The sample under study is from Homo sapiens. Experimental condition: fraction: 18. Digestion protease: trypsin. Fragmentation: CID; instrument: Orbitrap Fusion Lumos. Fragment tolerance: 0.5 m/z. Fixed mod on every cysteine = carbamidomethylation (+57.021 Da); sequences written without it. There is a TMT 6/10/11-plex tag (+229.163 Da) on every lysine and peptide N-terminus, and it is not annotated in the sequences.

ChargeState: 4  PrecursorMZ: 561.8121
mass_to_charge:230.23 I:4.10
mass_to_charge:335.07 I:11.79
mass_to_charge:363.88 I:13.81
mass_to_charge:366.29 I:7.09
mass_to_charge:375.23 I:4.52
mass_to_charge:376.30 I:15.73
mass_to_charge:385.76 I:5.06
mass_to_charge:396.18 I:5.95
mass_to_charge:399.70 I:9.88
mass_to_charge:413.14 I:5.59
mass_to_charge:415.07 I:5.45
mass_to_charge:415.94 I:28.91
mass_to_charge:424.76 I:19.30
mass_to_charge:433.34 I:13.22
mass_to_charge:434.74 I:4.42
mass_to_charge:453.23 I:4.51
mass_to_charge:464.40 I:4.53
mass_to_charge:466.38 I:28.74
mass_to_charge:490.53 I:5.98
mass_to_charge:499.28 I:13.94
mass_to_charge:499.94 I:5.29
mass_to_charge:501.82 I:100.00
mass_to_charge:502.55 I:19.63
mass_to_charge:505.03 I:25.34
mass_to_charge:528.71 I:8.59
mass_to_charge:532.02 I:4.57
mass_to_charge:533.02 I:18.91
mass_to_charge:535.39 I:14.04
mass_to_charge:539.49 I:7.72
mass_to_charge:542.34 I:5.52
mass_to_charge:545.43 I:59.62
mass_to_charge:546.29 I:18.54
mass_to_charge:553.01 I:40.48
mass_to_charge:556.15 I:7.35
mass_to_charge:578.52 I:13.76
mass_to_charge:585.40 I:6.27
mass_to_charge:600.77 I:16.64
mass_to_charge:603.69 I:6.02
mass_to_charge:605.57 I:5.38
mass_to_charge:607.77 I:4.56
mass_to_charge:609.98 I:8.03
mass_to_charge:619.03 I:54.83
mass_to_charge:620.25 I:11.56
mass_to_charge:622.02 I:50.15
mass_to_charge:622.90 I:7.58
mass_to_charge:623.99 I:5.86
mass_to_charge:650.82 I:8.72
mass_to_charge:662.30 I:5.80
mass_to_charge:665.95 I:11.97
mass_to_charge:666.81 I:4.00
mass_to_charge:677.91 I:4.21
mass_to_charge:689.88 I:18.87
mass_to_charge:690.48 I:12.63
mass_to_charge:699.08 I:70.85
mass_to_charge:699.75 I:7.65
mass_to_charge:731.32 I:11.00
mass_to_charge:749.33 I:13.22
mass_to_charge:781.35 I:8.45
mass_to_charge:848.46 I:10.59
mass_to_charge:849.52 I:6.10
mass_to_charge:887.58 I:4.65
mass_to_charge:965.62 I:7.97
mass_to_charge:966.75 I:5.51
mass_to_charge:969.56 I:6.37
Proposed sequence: AYPTSVCFSPDGKK [confident]
PTMs: only the fixed ones; Molecular formula: C93[13C]12H165N20[15N]3O28S; Monoisotopic mass: 2243.2229 Da; Error: -1.6 ppm; Share of listed intensity explained: 50%; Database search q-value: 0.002; Measured neutral mass: 2243.219 Da; Order not shown by the fragments: A1-Y2, P3-T4, P10-K13
Peak annotations: 501.82 [y5 2+]; 699.08 [y8 2+]; 545.43 [y6 2+]; 619.03 [y7 2+]; 622.02 [b9 2+]; 466.38 [y8 3+]; 505.03 [b7 2+]; 376.30 [y1]; 578.52 [b8 2+]; 749.33 [b5]; 731.32 [b5-H2O]; 848.46 [b6]; 609.98 [y7-H2O 2+]; 849.52 [b6 isotope]; 662.30 [b4]; 887.58 [y4-H2O]; 464.40 [b2]